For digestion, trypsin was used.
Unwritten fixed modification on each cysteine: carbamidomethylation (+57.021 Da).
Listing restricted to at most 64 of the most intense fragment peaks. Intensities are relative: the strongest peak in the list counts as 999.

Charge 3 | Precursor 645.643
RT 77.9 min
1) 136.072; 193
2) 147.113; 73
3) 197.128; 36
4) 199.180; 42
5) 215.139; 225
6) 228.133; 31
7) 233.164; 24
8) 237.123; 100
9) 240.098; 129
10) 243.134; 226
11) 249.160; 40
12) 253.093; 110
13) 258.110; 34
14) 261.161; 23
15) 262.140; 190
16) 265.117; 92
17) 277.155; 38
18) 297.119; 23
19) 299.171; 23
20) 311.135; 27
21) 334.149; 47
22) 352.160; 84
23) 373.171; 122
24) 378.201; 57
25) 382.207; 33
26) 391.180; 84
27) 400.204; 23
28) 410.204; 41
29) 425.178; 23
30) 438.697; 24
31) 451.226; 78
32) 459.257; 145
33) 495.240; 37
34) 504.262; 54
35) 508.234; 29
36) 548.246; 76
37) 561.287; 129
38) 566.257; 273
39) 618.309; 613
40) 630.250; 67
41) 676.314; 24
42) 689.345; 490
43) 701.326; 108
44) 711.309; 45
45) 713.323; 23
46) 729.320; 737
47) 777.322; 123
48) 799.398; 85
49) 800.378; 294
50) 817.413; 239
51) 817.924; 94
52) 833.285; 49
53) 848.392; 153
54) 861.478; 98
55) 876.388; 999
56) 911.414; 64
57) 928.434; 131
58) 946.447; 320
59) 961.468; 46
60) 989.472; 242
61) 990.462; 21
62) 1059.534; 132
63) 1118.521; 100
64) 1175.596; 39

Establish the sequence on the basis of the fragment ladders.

Precursor m/z 645.643 at 3+ works out to 1933.907 Da neutral mass.

Reading from the C-terminal end, the y series starts at water plus a proton (19.018):
y1 147.113: +128.095 = K
y2 262.140: +115.027 = D
y3 391.180: +129.040 = E
y4 504.262: +113.082 = L/I
y5 561.287: +57.025 = G
y6 618.309: +57.022 = G
y7 689.345: +71.036 = A
y9 946.447: +257.102 = a gap, perhaps A + W, or C(+57.02) + P, or E + Q
y10 1059.534: +113.087 = L/I
What is left from the last y ion to MH+: 875.38 = a stretch of undetermined residues

The b-ion series, read from the N-terminus, with a start of 1.007 (one proton):
b2 253.093: +252.086 = a gap, perhaps D + H
b3 352.160: +99.067 = V
b4 451.226: +99.066 = V
b5 566.257: +115.031 = D
b6 729.320: +163.063 = Y
b7 876.388: +147.068 = F
b8 989.472: +113.084 = L/I
b9 1118.521: +129.049 = E

b 1118.521 plus y 689.345 differs from the neutral mass plus two protons by 128.06 = Q

Reading, N- to C-terminus: <gap 252.086>VVDYFLEQAGGLEDK (unresolved stretches are given as masses). I and L are not distinguished.

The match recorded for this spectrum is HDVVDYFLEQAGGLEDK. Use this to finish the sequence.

HD weighs 252.086, for the gap of 252.086.
Calculated mass 1933.906 Da; observed 1933.907 Da.

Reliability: 99%
Interpreted peaks: 147.113 y1 +K, 262.140 y2 +D, 391.180 y3 +E, 504.262 y4 +L, 561.287 y5 +G, 618.309 y6 +G, 689.345 y7 +A, 946.447 y9 +EQ, 1059.534 y10 +L, 253.093 b2 +HD, 352.160 b3 +V, 451.226 b4 +V, 566.257 b5 +D, 729.320 b6 +Y, 876.388 b7 +F, 438.697 b7²⁺, 989.472 b8 +L, 495.240 b8²⁺, 1118.521 b9 +E, 373.171 y3-H2O, 799.398 y8-H2O, 800.378 y8-NH3, 400.204 y8-H2O²⁺, 928.434 y9-H2O, 334.149 b3-H2O, 548.246 b5-H2O, 711.309 b6-H2O, 701.326 a6, 848.392 a7, 215.139 int. LE-CO, 228.133 int. GGL, 233.164 int. FL-CO, 240.098 int. EQ-H2O, 243.134 int. LE, 258.110 int. EQ, 261.161 int. FL, 299.171 int. AGGL